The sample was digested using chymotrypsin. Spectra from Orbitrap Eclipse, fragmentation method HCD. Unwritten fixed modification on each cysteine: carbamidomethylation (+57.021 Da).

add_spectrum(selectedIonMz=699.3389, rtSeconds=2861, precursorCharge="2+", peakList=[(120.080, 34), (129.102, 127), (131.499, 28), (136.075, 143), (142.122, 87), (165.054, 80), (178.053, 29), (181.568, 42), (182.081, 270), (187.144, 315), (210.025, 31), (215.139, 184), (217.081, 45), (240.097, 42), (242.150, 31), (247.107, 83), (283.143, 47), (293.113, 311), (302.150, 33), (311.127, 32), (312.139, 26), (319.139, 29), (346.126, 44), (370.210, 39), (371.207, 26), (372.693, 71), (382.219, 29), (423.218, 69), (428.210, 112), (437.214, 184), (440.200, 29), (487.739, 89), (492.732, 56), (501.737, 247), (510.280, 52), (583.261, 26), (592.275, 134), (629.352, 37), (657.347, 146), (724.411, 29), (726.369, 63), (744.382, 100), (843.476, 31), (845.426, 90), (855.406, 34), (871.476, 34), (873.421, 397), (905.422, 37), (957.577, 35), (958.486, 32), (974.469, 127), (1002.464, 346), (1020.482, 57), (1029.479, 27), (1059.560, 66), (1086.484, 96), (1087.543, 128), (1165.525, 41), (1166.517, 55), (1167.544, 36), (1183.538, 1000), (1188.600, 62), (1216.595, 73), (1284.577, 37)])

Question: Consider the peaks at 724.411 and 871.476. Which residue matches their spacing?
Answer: Delta = 147.065; match: phenylalanine (F) (residue mass 147.068).

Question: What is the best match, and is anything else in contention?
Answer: ITPGARGAFSEEY
Estimated probability: 0.99

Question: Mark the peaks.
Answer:
| m/z | ion |
|---|---|
| 120.080 | immonium F |
| 136.075 | immonium Y |
| 182.081 | y1 |
| 187.144 | a2 |
| 215.139 | b2 |
| 217.081 | internal SE |
| 293.113 | y2-H2O |
| 311.127 | y2 |
| 346.126 | internal SEE |
| 382.219 | internal PGAR |
| 510.280 | internal PGARGA |
| 583.261 | y11-H2O 2+ |
| 592.275 | y11 2+ |
| 724.411 | b8 |
| 871.476 | b9 |
| 1059.560 | a11 |
| 1086.484 | y10 |
| 1087.543 | b11 |
| 1165.525 | y11-H2O |
| 1166.517 | y11-NH3 |
| 1183.538 | y11 |
| 1188.600 | a12 |
| 1216.595 | b12 |
| 1284.577 | y12 |

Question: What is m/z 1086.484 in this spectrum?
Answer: At m/z 1086.484 the ion is y10, which denotes the last 10 residues (GARGAFSEEY), charge 1+.

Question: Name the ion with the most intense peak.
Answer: m/z: 1183.538 | Ion: y11 | Description: the last 11 residues (PGARGAFSEEY), charge 1+